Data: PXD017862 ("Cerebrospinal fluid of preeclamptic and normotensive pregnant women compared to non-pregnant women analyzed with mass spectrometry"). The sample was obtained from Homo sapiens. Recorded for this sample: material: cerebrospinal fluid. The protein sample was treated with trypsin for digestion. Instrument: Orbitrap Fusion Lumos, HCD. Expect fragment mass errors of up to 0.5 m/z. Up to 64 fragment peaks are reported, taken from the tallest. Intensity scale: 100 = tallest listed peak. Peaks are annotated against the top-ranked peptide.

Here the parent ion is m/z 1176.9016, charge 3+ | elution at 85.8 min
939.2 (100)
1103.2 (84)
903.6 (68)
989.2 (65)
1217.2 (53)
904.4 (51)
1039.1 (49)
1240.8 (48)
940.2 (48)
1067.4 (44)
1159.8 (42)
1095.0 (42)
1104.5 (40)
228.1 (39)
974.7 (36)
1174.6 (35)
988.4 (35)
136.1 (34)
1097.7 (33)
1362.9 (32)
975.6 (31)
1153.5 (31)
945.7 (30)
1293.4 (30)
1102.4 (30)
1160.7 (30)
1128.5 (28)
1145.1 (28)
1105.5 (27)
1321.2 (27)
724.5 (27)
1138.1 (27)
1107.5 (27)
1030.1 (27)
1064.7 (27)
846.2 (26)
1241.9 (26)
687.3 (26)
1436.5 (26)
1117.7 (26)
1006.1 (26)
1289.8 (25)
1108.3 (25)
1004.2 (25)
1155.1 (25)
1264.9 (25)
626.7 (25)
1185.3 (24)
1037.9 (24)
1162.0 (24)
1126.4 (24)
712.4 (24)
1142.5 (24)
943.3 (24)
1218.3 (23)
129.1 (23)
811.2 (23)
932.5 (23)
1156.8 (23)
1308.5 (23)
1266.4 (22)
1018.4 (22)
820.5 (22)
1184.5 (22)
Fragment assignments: [(136.1, "immonium Y"), (228.1, "b2"), (820.5, "b14^2"), (943.3, "y8"), (945.7, "y17^2"), (1037.9, "y19^2"), (1103.2, "y20^2"), (1128.5, "y10-NH3"), (1155.1, "b20-H2O^2"), (1159.8, "y21^2"), (1289.8, "y12"), (1293.4, "b23^2"), (1362.9, "y24^2"), (1436.5, "y25^2")]
Candidates:
- VQLSNDFDEYIMAIEQ(deam)TIKSGSDEVQVGQQR, probability 0.45
- VQLSNDFDEYIMAIEQTIKSGSDEVQVGQQR via the M+1 peak, probability 0.20
A deamidated peptide is hard to tell from a heavier isotope of the unmodified one.